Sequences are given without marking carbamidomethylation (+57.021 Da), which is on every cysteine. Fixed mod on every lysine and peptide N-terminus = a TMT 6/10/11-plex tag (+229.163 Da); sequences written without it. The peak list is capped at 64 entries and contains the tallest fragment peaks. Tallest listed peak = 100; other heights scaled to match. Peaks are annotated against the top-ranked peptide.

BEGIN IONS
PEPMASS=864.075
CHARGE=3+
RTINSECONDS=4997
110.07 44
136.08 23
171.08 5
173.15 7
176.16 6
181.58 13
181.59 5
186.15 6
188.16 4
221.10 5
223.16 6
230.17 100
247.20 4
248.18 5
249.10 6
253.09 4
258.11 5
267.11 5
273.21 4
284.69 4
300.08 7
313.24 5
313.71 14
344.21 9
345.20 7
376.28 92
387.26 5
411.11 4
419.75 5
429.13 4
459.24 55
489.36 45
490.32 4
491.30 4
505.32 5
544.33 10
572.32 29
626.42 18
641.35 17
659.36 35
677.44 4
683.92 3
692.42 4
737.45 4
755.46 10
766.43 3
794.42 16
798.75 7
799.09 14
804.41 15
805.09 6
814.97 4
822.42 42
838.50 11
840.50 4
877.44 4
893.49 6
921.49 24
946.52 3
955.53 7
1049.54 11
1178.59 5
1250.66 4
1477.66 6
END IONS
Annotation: {"110.07": "H immonium", "136.08": "Y immonium", "230.17": "tag ion", "249.10": "int. EH-H2O", "258.11": "int. QE", "267.11": "int. EH", "313.71": "y3++", "344.21": "b1", "376.28": "y1", "459.24": "b2", "489.36": "y2", "544.33": "a3", "572.32": "b3", "626.42": "y3", "641.35": "b4-H2O", "659.36": "b4", "737.45": "y4-H2O", "755.46": "y4", "794.42": "a5", "804.41": "b5-H2O", "822.42": "b5", "838.50": "y5-CH4SO", "893.49": "a6", "921.49": "b6", "1049.54": "b7", "1178.59": "b8", "1477.66": "b11-H3PO4"}
Peptide candidates:
#1 NDISYVQEDS[Phospho]DIM[Oxidation]EHIK (prob. 99%)
Formula: C102[13C]8H175N24[15N]2O41PS | Calculated mass: 2589.2075 Da | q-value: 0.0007 | Organism: Plasmodium falciparum | Precursor neutral mass: 2589.203 Da

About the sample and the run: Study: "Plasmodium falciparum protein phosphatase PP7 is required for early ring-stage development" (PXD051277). This sample is of Plasmodium falciparum 3D7 origin. Conditions of this sample: strain: 3D7 DiCre PP7-HA:loxP; material: schizonts (saponin-lysed parasite pellet); medium: RPMI 1640 with Albumax II in human erythrocytes; extract: SMOAC phosphopeptide enrichment, basic reversed-phase fractionation; tmt channels: vehicle (DMSO) vs rapamycin-induced PP7 disruption, 5 each; fraction: fraction 4. The enzyme used for digestion was trypsin. Mass spectrometer: Orbitrap Eclipse. Fragmentation method: HCD.